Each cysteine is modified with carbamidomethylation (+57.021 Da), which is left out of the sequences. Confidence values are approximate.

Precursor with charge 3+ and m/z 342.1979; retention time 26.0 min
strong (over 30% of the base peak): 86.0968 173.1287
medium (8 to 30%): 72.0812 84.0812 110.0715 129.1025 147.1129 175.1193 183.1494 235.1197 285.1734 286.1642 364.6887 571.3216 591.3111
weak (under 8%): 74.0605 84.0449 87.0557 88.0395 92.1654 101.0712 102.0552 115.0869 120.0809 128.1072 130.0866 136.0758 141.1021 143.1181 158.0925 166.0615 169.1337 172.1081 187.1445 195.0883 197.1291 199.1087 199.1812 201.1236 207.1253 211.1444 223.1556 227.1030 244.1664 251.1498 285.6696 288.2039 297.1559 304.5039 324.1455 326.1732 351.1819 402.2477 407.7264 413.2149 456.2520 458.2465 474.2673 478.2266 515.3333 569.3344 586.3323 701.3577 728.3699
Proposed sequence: LPLDKDPAR (99%)
Molecular formula: C45H77N13O14; Monoisotopic mass: 1023.5713 Da; Intensity explained: 38%; Bonds covered: 6 of 8; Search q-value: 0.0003; Organism: Mus musculus; Order not shown by the fragments: K5-D6, P7-A8
Fragment annotation: 175.12 = y1 | 172.11 = y3++ | 586.33 = y5 | 701.36 = y6 | 351.18 = y6++ | 407.73 = y7++ | 456.25 = y8++ | 304.50 = y8+++ | 211.14 = b2 | 158.09 = y1-NH3 | 183.15 = a2 | 326.17 = int. PLD | 84.08 = imm(K-NH3) | 86.10 = imm(L/I) | 88.04 = imm(D)

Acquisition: The biological source of the sample is Mus musculus. Conditions of this sample: material: brain tryptic digest; dose: 100 ng peptide injected. Proteins were digested with trypsin. The measurements used Q Exactive as the mass spectrometer and HCD for fragmentation.